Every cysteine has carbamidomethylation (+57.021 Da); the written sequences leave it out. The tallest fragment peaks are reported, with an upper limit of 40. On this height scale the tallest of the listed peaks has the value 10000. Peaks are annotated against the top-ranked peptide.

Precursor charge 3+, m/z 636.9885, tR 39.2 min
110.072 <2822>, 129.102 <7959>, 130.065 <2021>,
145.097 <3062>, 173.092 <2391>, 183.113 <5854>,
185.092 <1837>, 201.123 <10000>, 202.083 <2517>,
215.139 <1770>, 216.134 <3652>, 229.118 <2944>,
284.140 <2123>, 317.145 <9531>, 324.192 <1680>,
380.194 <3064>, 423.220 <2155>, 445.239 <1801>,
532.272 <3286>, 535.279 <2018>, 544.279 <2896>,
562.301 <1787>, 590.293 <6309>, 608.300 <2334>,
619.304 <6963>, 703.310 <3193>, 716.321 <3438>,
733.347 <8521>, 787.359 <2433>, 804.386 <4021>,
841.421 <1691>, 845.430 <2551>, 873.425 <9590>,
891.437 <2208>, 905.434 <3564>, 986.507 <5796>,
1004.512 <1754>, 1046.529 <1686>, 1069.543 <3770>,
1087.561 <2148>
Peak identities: 317.145 is y3 +PSN, 445.239 is y4 +K, 532.272 is y5 +S, 619.304 is y6 +S, 733.347 is y7 +N, 804.386 is y8 +A, 905.434 is y9 +T, 229.118 is b2 +EV, 608.300 is b5 +LEH, 891.437 is b7 +PW, 1004.512 is b8 +I, 845.430 is b15++, 202.083 is y2-H2O, 716.321 is y7-NH3, 787.359 is y8-NH3, 324.192 is b3-H2O, 590.293 is b5-H2O, 873.425 is b7-H2O, 986.507 is b8-H2O, 1087.561 is b9-H2O, 544.279 is b9-H2O++, 201.123 is a2, 145.097 is internal TA-CO, 173.092 is internal TA, 185.092 is internal PS, 215.139 is internal IT, 216.134 is internal SK, 284.140 is internal PW, 380.194 is internal LEH, 110.072 is imm(H)
Proposed peptide: EVLEHPWITANSSKPSN - very high
Modified residues: none | Molecular formula: C84H129N23O28 | Cleavages seen: 11 of 16 | From protein: Aurora kinase A (AURKA, O14965) | Protein positions: 376-392 | Measured neutral mass: 1907.944 Da

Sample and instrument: In terms of species, the sample is from Homo sapiens. The fragmentation method was HCD.